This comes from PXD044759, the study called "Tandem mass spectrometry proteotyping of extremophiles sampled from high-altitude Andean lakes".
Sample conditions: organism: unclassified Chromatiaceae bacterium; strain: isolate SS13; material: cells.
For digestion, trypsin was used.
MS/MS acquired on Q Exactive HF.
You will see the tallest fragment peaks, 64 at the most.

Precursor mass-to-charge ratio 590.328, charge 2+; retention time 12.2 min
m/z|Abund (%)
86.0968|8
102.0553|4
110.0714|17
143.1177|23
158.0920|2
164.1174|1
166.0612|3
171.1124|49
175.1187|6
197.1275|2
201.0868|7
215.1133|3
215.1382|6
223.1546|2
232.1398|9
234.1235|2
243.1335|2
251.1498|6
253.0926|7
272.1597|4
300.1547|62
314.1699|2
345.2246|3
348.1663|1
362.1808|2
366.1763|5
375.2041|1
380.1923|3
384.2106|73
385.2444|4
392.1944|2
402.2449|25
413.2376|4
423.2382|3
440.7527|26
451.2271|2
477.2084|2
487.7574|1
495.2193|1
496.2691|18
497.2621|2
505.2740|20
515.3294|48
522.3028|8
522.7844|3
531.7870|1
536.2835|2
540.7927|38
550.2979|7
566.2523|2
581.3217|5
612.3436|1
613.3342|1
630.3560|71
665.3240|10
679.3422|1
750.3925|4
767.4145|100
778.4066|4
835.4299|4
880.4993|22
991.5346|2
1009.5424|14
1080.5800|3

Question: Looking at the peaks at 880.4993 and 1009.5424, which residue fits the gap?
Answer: Delta = 129.0431; match: glutamate (E) (residue mass 129.0426).

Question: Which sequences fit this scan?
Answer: VAEIHDLGIGR (confidence 99%)

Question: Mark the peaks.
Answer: y7 (767.4145) | y7^2+ (384.2106) | y6 (630.3560) | b3 (300.1547) | b2 (171.1124) | y5 (515.3294) | y10^2+ (540.7927) | y8^2+ (440.7527) | y4 (402.2449) | a2 (143.1177) | y8 (880.4993) | y9^2+ (505.2740) | y9-H2O^2+ (496.2691) | H immonium (110.0714) | y9 (1009.5424) | b6 (665.3240) | y2 (232.1398) | L/I immonium (86.0968) | a5 (522.3028) | b5 (550.2979) | AE internal (201.0868) | HD internal (253.0926) | IH internal (251.1498) | y1 (175.1187) | EI-CO internal (215.1382) | IHD internal (366.1763) | p-H2O^2+ (581.3217) | a4 (385.2444) | b4 (413.2376) | y7-NH3 (750.3925) | b7 (778.4066) | E immonium (102.0553) | a3 (272.1597) | b8 (835.4299) | y10 (1080.5800) | y3 (345.2246) | EIH internal (380.1923) | y2-NH3 (215.1133) | AEIH internal (451.2271) | EIH-H2O internal (362.1808) | EI internal (243.1335) | AEI internal (314.1699) | IH-CO internal (223.1546) | y9-H2O (991.5346) | y1-NH3 (158.0920) | y6-H2O (612.3436) | y6-NH3 (613.3342) | EIHD internal (495.2193) | y10-H2O^2+ (531.7870) | y7-H2O^2+ (375.2041)

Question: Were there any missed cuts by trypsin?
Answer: No missed sites.